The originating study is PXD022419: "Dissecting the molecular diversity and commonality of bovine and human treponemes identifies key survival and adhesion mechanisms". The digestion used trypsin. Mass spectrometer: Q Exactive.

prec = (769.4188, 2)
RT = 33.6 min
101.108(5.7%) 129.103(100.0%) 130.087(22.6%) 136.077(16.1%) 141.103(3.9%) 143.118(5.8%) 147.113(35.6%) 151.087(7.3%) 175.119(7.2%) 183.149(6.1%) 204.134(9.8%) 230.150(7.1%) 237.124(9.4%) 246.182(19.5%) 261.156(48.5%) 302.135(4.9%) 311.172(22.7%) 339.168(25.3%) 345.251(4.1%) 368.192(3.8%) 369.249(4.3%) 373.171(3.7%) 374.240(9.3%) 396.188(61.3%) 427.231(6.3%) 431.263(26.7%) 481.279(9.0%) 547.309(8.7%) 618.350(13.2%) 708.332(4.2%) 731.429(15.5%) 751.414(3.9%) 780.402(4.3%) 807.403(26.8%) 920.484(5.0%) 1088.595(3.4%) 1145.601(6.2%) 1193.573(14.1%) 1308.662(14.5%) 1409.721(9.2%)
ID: KTYGGSNVIASDVVK 99%
Mods: none
Error: +5.4 ppm
From protein: NAD-dependent epimerase/dehydratase domain-containing protein (HMPREF9195_00877, A0AA87NRU9)
Residues: 23-37
Precursor neutral mass: 1536.823 Da
Order taken from the database: G5-N7, S11-D12
Identified fragments:
- a1, 101.108
- y1-18, 129.103
- y1-17, 130.087
- immonium Y, 136.077
- y1, 147.113
- b2, 230.150
- y2, 246.182
- internal-SDV, 302.135
- y3, 345.251
- internal-ASDV, 373.171
- y5, 547.309
- y6, 618.350
- b7, 708.332
- y7, 731.429
- b8, 807.403
- b9, 920.484
- y11, 1088.595
- y12, 1145.601
- b12, 1193.573
- y13, 1308.662
- y14, 1409.721